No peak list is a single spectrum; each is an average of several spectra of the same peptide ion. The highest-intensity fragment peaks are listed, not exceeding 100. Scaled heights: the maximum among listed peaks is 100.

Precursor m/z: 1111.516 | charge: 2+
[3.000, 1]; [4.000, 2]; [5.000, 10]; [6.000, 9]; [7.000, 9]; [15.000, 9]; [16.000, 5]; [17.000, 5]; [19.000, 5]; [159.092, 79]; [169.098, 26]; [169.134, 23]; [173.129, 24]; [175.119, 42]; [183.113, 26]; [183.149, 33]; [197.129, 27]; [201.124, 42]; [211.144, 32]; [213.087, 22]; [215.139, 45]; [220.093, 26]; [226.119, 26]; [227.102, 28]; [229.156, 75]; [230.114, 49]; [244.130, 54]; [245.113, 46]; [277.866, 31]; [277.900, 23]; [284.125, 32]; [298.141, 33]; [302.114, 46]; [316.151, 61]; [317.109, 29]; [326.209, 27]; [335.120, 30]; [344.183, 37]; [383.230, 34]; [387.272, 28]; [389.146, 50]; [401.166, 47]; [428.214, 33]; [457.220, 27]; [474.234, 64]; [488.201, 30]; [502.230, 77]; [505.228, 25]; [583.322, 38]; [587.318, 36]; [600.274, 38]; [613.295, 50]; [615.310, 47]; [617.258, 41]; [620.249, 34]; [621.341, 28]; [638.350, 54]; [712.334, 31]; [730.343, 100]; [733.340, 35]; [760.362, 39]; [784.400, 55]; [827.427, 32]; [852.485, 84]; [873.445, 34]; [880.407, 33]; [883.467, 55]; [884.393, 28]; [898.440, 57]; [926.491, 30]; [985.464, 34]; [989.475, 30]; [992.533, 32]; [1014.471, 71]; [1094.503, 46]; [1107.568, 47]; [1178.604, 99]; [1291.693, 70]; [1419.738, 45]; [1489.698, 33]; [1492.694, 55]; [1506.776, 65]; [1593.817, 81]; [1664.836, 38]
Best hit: LSDWLDPASTGAQFIDGLDSGG - 99%
Modifications: none
Chemical formula: C97H144N24O36
Bond coverage: 13 of 21
Fragment annotation: 159.092 (W immonium), 173.129 (a2), 183.113 (b2-H2O), 201.124 (b2), 220.093 (y3), 230.114 (TGA internal), 284.125 (DPA internal), 298.141 (b3-H2O), 316.151 (b3), 317.109 (y4-H2O), 335.120 (y4), 389.146 (SDW internal), 401.166 (DGLD internal), 474.234 (a4), 502.230 (b4), 505.228 (y6), 587.318 (a5), 615.310 (b5), 620.249 (y7), 712.334 (b6-H2O), 730.343 (b6), 733.340 (y8), 880.407 (y9), 898.440 (b8), 985.464 (b9), 1489.698 (b14), 1492.694 (y16)

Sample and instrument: Sample source (organism): Escherichia coli. How were the ions fragmented? By HCD.